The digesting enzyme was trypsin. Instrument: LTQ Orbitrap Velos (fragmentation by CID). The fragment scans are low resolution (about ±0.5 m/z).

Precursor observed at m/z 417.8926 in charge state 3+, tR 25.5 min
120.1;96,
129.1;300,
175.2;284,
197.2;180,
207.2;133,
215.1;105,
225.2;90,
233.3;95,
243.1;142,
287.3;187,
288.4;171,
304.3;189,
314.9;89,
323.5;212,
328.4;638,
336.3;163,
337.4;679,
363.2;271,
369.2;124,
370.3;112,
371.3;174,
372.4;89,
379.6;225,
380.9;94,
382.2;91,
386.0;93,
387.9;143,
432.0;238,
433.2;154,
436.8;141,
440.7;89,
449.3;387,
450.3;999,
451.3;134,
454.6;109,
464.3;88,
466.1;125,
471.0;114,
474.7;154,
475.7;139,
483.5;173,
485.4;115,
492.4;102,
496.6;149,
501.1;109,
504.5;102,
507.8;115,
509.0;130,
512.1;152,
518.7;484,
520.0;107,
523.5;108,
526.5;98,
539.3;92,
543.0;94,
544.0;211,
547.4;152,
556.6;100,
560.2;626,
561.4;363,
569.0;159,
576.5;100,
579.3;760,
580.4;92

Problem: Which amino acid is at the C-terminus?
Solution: R, that is, arginine.

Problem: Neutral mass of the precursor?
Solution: Take the m/z, subtract 1.00728, multiply what remains by 3, and you get 1250.656 Da.

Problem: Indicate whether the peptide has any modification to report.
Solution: No modifications to list.

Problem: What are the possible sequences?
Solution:
* FRQKLESGMR (confidence 0.99)

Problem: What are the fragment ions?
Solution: y1 at 175.2, y3 at 363.2, y4 at 450.3, y5 at 579.3, b2 at 304.3, b5²⁺ at 337.4, b5-H2O²⁺ at 328.4, imm(F) at 120.1, y4 iso1 at 451.3, y5 iso1 at 580.4